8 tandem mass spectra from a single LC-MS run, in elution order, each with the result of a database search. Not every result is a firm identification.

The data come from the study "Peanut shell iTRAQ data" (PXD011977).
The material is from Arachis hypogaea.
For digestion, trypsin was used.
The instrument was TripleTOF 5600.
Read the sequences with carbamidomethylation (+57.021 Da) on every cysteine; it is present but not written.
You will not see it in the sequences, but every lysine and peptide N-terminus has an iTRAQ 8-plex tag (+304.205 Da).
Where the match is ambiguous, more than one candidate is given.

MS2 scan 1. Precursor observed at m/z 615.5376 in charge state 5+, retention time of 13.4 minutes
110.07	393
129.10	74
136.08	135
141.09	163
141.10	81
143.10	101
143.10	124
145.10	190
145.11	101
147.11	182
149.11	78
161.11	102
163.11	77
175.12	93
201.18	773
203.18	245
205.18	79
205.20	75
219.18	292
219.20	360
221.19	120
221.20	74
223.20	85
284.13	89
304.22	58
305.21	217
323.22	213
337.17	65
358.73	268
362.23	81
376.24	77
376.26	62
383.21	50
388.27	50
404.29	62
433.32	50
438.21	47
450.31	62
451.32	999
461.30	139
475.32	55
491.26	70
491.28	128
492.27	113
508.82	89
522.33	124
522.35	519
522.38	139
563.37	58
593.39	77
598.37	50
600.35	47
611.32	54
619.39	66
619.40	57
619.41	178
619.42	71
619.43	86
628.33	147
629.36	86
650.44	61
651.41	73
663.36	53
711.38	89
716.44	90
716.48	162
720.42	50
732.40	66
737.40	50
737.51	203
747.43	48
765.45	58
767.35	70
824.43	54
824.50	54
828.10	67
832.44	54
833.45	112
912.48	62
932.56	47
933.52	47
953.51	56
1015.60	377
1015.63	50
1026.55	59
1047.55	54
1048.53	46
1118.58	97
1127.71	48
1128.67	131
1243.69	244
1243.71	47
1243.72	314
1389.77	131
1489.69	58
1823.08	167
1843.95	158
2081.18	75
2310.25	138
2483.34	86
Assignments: 451.32: y1, 305.21: tag ion, 1389.77: b10, 376.24: b1, 475.32: b2, 1047.55: b16²⁺, 1015.63: b7
Call: AVRGIVDLNM[+15.9949]GFVCQLLQCQK
Match confidence: 0.60

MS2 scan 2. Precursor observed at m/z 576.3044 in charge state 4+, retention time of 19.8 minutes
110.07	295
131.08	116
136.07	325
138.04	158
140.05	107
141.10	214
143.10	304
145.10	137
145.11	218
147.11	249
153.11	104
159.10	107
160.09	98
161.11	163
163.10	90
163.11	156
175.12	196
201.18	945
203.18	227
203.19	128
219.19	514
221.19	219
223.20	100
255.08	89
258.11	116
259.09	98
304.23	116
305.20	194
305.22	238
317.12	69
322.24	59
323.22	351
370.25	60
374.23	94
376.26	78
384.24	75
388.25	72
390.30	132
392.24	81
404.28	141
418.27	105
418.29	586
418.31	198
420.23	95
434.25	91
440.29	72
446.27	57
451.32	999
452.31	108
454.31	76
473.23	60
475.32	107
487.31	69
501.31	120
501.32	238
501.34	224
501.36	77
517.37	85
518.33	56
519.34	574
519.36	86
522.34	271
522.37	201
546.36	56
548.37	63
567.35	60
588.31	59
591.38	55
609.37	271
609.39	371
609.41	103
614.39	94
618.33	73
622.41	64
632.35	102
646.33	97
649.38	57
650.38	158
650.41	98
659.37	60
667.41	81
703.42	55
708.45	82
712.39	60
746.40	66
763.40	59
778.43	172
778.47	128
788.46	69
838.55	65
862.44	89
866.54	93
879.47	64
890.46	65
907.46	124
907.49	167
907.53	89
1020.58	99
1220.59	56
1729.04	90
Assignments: 451.32: y1, 418.29: b1, 519.34: b2, 609.39: y3, 501.34: b2-H2O, 522.37: y2, 305.20: y3²⁺, 778.43: b4, 907.49: b5, 650.38: b3, 390.30: a1, 778.47: y5-NH3, 1020.58: b6, 708.45: y4, 890.46: b5-NH3, 591.38: y3-H2O
Call: LTMQEIDNSNGSVSAK
Match confidence: 0.90

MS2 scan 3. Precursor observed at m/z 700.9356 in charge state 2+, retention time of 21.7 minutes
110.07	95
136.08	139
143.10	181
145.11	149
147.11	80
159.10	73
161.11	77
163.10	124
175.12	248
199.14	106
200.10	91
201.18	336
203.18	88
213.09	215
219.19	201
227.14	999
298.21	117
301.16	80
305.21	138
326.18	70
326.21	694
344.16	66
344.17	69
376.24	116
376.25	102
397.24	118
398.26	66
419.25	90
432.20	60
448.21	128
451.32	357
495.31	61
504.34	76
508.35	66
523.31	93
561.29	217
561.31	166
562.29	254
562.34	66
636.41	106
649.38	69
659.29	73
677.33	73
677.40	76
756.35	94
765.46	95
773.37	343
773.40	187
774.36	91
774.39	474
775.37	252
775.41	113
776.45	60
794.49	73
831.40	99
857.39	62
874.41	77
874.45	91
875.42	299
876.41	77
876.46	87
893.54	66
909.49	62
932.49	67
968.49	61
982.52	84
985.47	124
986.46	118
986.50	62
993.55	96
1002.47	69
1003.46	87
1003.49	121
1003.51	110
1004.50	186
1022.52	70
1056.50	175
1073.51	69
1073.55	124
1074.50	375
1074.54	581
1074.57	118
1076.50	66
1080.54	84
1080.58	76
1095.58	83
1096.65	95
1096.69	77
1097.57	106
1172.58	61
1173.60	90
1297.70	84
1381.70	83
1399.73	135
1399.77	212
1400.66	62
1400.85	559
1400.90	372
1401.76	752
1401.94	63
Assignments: 451.32: y1, 636.41: b3, 376.25: b1, 765.46: y5, 523.31: b2, 893.54: b6, 776.45: b5-H2O
Call: AFLSAVGK
Match confidence: 0.90

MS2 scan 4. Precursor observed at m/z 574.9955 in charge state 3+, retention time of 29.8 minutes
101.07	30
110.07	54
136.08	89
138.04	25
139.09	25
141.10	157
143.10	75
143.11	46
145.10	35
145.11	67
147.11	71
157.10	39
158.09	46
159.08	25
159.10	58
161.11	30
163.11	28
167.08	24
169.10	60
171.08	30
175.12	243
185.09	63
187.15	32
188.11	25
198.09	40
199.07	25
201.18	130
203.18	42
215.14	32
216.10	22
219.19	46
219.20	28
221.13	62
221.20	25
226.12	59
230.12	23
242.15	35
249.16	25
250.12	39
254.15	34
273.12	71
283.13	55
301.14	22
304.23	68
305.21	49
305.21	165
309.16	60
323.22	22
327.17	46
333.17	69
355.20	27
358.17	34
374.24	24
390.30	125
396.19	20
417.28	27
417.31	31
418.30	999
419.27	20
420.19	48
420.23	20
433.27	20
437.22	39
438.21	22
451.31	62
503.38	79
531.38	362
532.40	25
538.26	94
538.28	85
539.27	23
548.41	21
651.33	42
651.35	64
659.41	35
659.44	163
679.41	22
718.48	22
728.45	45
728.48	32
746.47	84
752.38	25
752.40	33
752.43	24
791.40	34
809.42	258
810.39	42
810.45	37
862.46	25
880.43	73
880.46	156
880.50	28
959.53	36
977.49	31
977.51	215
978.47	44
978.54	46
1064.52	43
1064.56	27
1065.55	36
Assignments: 418.30: b1, 531.38: b2, 809.42: y7, 175.12: y1, 977.51: y9, 305.21: tag ion, 659.44: b3, 880.46: y8, 390.30: a1, 538.26: y4, 746.47: b4, 503.38: a2, 273.12: y2-NH3, 651.35: y5, 185.09: int(SP), 169.10: int(PA), 226.12: int(PAG), 420.19: y3-NH3, 158.09: y1-NH3, 327.17: int(PAGT), 728.45: b4-H2O, 1064.52: y10, 437.22: y3, 242.15: int(IQ), 791.40: y7-H2O, 752.40: y6, 101.07: Q immonium, 159.08: int(GT), 167.08: int(SP-H2O), 230.12: int(AGT), 718.48: a4
Call: LIQSPAGTLTFDR
Match confidence: 0.99

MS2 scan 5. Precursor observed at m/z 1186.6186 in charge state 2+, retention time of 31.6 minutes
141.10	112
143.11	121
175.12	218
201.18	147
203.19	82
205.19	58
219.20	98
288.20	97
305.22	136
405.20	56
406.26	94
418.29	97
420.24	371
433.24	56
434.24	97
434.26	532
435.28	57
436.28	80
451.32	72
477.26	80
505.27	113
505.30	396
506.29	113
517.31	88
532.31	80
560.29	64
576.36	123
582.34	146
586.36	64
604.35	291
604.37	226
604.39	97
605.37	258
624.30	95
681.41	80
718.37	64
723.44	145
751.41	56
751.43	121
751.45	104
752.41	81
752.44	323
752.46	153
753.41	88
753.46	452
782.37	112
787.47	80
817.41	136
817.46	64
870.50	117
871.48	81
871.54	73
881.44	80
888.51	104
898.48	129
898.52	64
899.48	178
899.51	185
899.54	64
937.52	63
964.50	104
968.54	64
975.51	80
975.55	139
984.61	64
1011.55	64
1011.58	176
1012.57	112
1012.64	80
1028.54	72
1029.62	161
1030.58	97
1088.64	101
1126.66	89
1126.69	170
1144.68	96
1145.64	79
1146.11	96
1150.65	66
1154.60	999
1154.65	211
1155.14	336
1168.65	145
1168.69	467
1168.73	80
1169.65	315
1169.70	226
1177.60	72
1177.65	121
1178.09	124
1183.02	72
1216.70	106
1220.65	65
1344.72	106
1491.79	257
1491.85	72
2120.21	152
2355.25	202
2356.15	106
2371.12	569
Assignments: 420.24: b1, 1491.79: y14, 175.12: y1, 1178.09: parent-NH3²⁺, 782.37: b5, 1344.72: y13, 964.50: b7-CH4SO, 288.20: y2, 624.30: b3, 517.31: y5, 871.48: y9-NH3, 477.26: b2, 881.44: b6, 975.51: y10, 1177.60: parent-H2O²⁺, 718.37: b5-CH4SO
Call: DGM[+15.9949]SAVFQQLSTGNVTAGLR
Match confidence: 0.90

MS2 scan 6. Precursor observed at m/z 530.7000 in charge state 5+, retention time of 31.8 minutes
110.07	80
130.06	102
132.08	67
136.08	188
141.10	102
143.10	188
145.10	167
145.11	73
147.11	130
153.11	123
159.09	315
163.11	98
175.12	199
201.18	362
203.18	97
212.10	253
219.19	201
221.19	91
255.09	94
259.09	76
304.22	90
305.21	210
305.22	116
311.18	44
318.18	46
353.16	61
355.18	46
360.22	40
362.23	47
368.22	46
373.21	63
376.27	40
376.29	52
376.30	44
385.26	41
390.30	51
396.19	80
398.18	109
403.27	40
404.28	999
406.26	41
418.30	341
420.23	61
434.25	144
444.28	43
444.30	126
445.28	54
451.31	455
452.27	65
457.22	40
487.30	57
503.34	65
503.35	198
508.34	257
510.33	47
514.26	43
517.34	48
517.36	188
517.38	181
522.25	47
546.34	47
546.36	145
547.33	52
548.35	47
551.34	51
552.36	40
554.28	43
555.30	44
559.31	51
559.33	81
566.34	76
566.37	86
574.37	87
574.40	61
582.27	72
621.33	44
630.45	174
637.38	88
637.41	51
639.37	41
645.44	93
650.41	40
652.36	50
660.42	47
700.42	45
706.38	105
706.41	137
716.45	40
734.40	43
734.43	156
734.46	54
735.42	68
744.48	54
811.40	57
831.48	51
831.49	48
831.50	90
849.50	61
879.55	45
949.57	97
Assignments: 404.28: b1, 451.31: y1, 159.09: W immonium, 503.35: b2, 734.43: y4, 398.18: int(PNW), 637.38: y3, 566.34: y2, 582.27: int(PSPNW), 373.21: int(SAIT), 574.40: b3, 849.50: b6, 376.29: a1, 831.49: b6-H2O
Call: VVATSSISAITPSPNWPADK
Match confidence: 0.90

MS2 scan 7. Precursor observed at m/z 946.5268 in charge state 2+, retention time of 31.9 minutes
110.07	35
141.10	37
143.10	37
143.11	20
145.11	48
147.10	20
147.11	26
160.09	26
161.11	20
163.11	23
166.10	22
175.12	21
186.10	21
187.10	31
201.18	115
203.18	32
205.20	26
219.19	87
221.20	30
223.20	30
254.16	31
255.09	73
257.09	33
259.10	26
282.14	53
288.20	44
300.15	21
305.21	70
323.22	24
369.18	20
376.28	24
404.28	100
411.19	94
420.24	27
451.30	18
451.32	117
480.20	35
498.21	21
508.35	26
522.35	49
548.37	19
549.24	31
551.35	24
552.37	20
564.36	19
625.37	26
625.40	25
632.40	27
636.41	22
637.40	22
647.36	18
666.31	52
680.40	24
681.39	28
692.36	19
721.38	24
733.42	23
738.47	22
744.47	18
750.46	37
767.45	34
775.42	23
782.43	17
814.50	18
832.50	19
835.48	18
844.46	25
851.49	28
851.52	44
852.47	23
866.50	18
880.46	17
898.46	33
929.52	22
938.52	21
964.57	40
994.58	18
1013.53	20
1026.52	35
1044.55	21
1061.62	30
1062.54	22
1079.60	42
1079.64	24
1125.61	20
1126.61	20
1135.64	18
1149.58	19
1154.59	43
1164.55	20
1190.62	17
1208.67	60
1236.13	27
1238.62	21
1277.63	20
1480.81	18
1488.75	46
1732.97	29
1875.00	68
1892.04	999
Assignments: 1892.04: parent, 451.32: y1, 404.28: b1, 1488.75: y10, 1154.59: b7, 1026.52: b6, 898.46: b5, 625.37: y3, 551.35: b2, 376.28: a1, 680.40: b3, 738.47: y4, 1126.61: y7 M+1, 1125.61: y7, 994.58: y6, 880.46: b5-H2O
Call: VFESMQQLSSK
Match confidence: 0.90

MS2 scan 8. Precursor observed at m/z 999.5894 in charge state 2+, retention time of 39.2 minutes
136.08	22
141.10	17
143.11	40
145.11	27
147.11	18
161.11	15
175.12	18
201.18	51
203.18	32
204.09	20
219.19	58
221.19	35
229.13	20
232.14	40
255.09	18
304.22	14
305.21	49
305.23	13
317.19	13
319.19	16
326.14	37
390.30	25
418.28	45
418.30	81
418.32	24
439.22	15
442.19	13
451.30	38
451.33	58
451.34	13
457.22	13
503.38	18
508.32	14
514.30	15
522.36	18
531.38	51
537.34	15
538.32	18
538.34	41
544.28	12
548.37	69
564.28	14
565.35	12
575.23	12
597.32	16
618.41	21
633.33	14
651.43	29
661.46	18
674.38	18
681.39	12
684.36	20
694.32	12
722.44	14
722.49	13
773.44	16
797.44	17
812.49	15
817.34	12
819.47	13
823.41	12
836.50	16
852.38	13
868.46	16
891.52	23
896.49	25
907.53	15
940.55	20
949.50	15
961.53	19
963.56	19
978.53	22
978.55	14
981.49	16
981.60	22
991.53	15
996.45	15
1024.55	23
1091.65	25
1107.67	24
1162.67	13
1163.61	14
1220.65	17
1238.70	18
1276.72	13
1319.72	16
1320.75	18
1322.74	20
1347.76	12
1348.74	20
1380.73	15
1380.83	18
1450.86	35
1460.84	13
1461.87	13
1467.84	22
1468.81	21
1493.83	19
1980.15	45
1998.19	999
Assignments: 1998.19: parent, 418.30: b1, 451.33: y1, 531.38: b2, 538.34: y2, 651.43: y3, 390.30: a1, 1107.67: y8, 891.52: b6, 618.41: b3, 503.38: a2, 836.50: y5, 978.55: b7, 722.49: y4, 1460.84: b12, 1162.67: b9, 1276.72: b10, 1347.76: b11
Call: LLSGSESLANALSK
Match confidence: 0.90